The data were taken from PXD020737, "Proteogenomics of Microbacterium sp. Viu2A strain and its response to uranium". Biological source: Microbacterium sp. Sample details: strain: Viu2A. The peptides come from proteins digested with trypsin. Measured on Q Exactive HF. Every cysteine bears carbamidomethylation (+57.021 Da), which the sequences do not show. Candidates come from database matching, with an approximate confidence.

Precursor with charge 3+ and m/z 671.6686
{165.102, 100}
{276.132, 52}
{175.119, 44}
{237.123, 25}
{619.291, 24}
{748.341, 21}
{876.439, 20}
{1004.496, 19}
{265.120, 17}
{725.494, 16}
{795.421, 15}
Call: FQTYLEQVQKETDIDR
Chance of being right: 0.90
PTMs: none
Theoretical neutral mass: 2011.9851 Da
Error: -0.6 ppm
From protein: Leucine--tRNA ligase (leuS, A0A4Y4B777)
Protein positions: 300-315
Precursor neutral mass: 2011.984 Da
Stretches of unproven order: F1-Q2, T3-V8, E11-D15
Peak assignments:
* 175.12 = y1
* 276.13 = b2
* 748.34 = y6
* 876.44 = y7
* 1004.50 = y8